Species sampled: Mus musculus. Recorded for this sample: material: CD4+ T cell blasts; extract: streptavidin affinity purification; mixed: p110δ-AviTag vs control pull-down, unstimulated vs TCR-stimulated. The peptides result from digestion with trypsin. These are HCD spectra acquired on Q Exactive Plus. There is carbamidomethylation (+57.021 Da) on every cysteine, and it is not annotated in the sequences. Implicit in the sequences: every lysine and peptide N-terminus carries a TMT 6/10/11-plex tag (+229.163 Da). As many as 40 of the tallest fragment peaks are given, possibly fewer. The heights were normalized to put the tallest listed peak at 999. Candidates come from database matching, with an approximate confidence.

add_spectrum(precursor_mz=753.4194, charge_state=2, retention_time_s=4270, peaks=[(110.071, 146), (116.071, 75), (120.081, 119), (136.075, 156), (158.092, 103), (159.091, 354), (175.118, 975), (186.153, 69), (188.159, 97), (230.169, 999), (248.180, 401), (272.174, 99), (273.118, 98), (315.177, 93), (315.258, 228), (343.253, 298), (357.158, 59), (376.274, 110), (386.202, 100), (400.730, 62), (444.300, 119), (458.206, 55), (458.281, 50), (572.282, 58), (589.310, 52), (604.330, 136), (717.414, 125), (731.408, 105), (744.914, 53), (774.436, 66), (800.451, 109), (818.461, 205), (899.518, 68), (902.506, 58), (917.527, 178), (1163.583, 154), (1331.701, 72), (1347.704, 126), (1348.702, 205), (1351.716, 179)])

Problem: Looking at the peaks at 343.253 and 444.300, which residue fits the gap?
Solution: The residue mass of threonine (T) is 101.048, which matches the gap of 101.047.

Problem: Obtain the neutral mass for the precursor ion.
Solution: The calculation (m/z − 1.00728) × 2 returns 1504.824 Da.

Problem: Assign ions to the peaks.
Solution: 158.092 (y(1)-NH3), 159.091 (W immonium), 175.118 (y(1)), 230.169 (cleaved tag), 273.118 (y(2)-NH3), 315.258 (a(1)), 343.253 (b(1)), 386.202 (y(3)-NH3), 444.300 (b(2)), 572.282 (y(4)-NH3), 589.310 (y(4)), 604.330 (b(3)), 717.414 (b(4)), 800.451 (b(5)-H2O), 818.461 (b(5)), 899.518 (b(6)-H2O), 902.506 (y(7)), 917.527 (b(6)), 1163.583 (y(9))

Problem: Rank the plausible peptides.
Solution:
1. LTCLTVWLDR [near certain]

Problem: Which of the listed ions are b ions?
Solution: b1, b2, b3, b4, b5 and b6.

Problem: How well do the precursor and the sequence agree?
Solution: theoretical_mz=753.4210; error=-2.1 ppm.

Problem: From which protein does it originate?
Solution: p21-activated protein kinase-interacting protein 1 (Pak1ip1, Q9DCE5), residues 296 to 305.